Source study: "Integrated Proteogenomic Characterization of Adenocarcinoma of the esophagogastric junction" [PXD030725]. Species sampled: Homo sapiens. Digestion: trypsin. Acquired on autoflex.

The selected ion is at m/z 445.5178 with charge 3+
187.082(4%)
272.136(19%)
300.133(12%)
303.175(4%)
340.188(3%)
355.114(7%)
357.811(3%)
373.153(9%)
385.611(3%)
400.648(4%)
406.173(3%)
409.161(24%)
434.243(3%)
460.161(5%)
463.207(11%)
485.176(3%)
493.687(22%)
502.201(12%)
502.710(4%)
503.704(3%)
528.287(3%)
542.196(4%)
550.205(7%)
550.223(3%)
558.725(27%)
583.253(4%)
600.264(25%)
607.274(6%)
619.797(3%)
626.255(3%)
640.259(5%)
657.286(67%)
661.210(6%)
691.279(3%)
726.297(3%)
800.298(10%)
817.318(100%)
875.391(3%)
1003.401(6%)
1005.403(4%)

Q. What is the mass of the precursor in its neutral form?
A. First m/z − 1.00728, then × 3: 1333.532 Da.

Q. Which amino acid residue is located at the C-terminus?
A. Arginine, symbol R.

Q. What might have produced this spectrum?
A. YAPWC(+57.02)GHC(+57.02)QR [0.99]

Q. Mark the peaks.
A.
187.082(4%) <unknown>
272.136(19%) <unknown>
300.133(12%) <unknown>
303.175(4%) <y2>
340.188(3%) <unknown>
355.114(7%) <internal C(+57.02)GH>
357.811(3%) <unknown>
373.153(9%) <unknown>
385.611(3%) <unknown>
400.648(4%) <y6-NH3²⁺>
406.173(3%) <unknown>
409.161(24%) <y6²⁺>
434.243(3%) <unknown>
460.161(5%) <unknown>
463.207(11%) <y3>
485.176(3%) <unknown>
493.687(22%) <y7-NH3²⁺>
502.201(12%) <y7²⁺>
502.710(4%) <unknown>
503.704(3%) <unknown>
528.287(3%) <unknown>
542.196(4%) <unknown>
550.205(7%) <unknown>
550.223(3%) <unknown>
558.725(27%) <unknown>
583.253(4%) <unknown>
600.264(25%) <y4>
607.274(6%) <unknown>
619.797(3%) <unknown>
626.255(3%) <unknown>
640.259(5%) <y5-NH3>
657.286(67%) <y5>
661.210(6%) <unknown>
691.279(3%) <unknown>
726.297(3%) <unknown>
800.298(10%) <y6-NH3>
817.318(100%) <y6>
875.391(3%) <unknown>
1003.401(6%) <y7>
1005.403(4%) <unknown>